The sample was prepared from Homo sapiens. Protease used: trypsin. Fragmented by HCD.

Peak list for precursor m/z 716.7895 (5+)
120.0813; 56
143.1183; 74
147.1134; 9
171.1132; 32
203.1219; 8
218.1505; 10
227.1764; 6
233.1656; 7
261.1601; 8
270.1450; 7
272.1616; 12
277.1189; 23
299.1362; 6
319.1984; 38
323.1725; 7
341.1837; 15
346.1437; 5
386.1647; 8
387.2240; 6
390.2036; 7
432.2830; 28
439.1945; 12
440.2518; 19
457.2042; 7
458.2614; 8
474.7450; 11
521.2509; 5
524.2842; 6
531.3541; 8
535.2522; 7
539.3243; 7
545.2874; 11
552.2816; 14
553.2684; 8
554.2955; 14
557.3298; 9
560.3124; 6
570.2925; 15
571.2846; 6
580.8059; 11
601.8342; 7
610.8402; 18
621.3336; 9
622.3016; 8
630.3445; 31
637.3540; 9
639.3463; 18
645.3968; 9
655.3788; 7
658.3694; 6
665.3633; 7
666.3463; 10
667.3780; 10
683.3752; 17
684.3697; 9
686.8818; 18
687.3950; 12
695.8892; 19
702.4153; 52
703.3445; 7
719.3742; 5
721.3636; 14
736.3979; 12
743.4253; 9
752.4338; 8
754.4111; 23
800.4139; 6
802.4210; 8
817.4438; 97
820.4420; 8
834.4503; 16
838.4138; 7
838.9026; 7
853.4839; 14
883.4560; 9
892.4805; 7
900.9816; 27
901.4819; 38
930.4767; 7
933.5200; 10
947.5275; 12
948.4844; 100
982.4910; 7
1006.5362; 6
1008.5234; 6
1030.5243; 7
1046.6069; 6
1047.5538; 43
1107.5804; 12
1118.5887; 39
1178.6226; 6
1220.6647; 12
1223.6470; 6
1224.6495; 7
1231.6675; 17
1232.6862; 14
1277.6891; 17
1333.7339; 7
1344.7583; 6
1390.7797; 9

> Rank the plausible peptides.
1. GITSVVPSHQATVLLFEPSNGTLLAVMDGNVITAK | 95%

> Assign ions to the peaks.
y1 at 147.11, y2 at 218.15, y3 at 319.20, y4 at 432.28, y5 at 531.35, y6 at 645.40, y7 at 702.42, y8 at 817.44, y9 at 948.48, y9²⁺ at 474.75, y10 at 1047.55, y10²⁺ at 524.28, y11 at 1118.59, y12 at 1231.67, y13 at 1344.76, y18²⁺ at 900.98, b2 at 171.11, b3 at 272.16, b5 at 458.26, b6 at 557.33, b10 at 1006.54, b12 at 1178.62, b13 at 1277.69, b13²⁺ at 639.35, b14 at 1390.78, b14²⁺ at 695.89, b15²⁺ at 752.43, y8-NH3 at 800.41, y9-H2O at 930.48, y10-NH3 at 1030.52, b4-H2O at 341.18, b5-H2O at 440.25, b6-H2O at 539.32, b12-H2O²⁺ at 580.81, b13-H2O²⁺ at 630.34, b14-H2O²⁺ at 686.88, b15-H2O²⁺ at 743.43, a2 at 143.12, int LL at 227.18, int LF-CO at 233.17, int LF at 261.16, int FE at 277.12, int PSN at 299.14, int VMD at 346.14, int TSVV at 387.22, int LFE at 390.20, int PSNGT at 457.20, int PSHQA at 521.25, int PSNGTL at 570.29, immonium F at 120.08, y18²⁺+i at 901.48

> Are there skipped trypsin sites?
No.

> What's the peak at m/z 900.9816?
The m/z 900.9816 peak is y18²⁺, meaning the last 18 residues (PSNGTLLAVMDGNVITAK), charge 2+.